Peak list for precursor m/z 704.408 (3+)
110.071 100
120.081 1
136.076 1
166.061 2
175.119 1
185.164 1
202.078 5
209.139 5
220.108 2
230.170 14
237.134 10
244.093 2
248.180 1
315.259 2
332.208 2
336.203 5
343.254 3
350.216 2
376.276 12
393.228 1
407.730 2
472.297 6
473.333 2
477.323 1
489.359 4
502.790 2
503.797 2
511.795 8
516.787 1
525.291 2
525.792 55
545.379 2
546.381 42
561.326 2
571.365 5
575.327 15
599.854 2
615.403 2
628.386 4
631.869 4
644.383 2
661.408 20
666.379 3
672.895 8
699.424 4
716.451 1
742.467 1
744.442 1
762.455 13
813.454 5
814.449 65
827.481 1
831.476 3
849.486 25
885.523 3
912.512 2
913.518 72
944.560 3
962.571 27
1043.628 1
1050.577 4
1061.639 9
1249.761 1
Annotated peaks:
* 110.07 = H immonium
* 209.14 = internal VH-CO
* 230.17 = intact tag
* 237.13 = internal VH
* 244.09 = internal GAD
* 315.26 = a1
* 336.20 = internal VHV
* 343.25 = b1
* 350.22 = internal HVL
* 376.28 = y1
* 472.30 = b2
* 489.36 = y2
* 516.79 = b8-H2O^2
* 525.79 = b8^2
* 546.38 = y3
* 571.37 = b3
* 575.33 = b9^2
* 599.85 = y9^2
* 628.39 = b4
* 631.87 = b10^2
* 644.38 = y4-NH3
* 661.41 = y4
* 666.38 = b11-H2O^2
* 699.42 = b5
* 744.44 = y5-H2O
* 762.46 = y5
* 814.45 = b6
* 831.48 = y6-H2O
* 849.49 = y6
* 885.52 = a7
* 913.52 = b7
* 944.56 = y7-H2O
* 962.57 = y7
* 1043.63 = y8-H2O
* 1050.58 = b8
* 1061.64 = y8
Call: [+229.1629]-LEVGADVHVLSTN[+0.9840]GLK[+229.1629] [0.99]
Elemental formula: C88[13C]8H161N21[15N]2O29
Calculated monoisotopic mass: 2110.2040 Da
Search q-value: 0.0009
Stretches of unproven order: none

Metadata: The biological material was derived from Chryseobacterium sp. P567. The sample: strain: WX1; material: cells; time: 24 h; medium: doxycycline degradation medium. The peptides result from digestion with trypsin. Tandem mass spectra were obtained on Orbitrap Exploris 480 by means of HCD fragmentation.